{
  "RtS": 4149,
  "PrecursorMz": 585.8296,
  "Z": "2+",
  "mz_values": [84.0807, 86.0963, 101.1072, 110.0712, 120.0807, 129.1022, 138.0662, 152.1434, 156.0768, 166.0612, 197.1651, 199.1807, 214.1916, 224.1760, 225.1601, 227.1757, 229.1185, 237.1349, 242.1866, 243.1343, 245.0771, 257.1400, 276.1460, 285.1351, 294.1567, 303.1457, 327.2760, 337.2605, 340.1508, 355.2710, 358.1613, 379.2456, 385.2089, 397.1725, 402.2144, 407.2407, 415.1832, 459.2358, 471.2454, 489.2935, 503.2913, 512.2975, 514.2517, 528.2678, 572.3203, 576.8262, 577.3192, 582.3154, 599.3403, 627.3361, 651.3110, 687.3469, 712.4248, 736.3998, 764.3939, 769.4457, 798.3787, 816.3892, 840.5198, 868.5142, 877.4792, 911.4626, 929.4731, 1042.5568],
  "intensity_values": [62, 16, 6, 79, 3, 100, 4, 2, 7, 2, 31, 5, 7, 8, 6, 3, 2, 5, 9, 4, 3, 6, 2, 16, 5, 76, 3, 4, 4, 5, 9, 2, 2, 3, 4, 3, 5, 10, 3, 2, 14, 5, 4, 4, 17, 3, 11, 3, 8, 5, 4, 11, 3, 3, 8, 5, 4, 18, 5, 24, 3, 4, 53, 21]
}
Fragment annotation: 303.1457 (y(2)); 402.2144 (y(3)); 459.2358 (y(4)); 572.3203 (y(5)); 687.3469 (y(6)); 816.3892 (y(7)); 929.4731 (y(8)); 1042.5568 (y(9)); 242.1866 (b(2)); 355.2710 (b(3)); 599.3403 (b(5)); 712.4248 (b(6)); 769.4457 (b(7)); 868.5142 (b(8)); 503.2913 (b(9) 2+); 285.1351 (y(2)-H2O); 798.3787 (y(7)-H2O); 911.4626 (y(8)-H2O); 224.1760 (b(2)-H2O); 225.1601 (b(2)-NH3); 337.2605 (b(3)-H2O); 582.3154 (b(5)-NH3); 101.1072 (a(1)); 214.1916 (a(2)); 327.2760 (a(3)); 840.5198 (a(8)); 576.8262 (prec-H2O 2+); 577.3192 (prec-NH3 2+); 199.1807 (int II-CO); 227.1757 (int II); 229.1185 (int DL); 237.1349 (int VH); 243.1343 (int IE); 245.0771 (int ED); 294.1567 (int GVH); 340.1508 (int IED-H2O); 358.1613 (int IED); 385.2089 (int DLGV); 407.2407 (int LGVH); 415.1832 (int EDLG); 471.2454 (int IIED); 84.0807 (imm K-NH3); 86.0963 (imm L/I); 110.0712 (imm H); 120.0807 (imm F)
Candidates, best first: {"KIIEDLGVHF": "99%"}
Modified residues: none; Elemental formula: C55H87N13O15; Monoisotopic mass: 1169.6445 Da; Mass error: +0.2 ppm; Cleavages seen: 9 of 9; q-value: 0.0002; Protein: Small subunit processome component 20 homolog (UTP20, O75691); Protein positions: 1871-1880; Observed mass: 1169.645 Da; Residues the ladder does not order: none

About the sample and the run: Species sampled: Homo sapiens. Conditions of this sample: run type: fraction series; strain: SK-N-MC expressing HLA-A*02:01; material: cells; health: Ewing sarcoma; treatment: interferon gamma; dose: 100 IU/mL; time: 24 h; extract: HLA class I peptides (bb7.2 immunoprecipitation); fraction: 5. The workflow contained no protease digestion step. The fragmentation method was HCD, and the measurements were made on Orbitrap Fusion.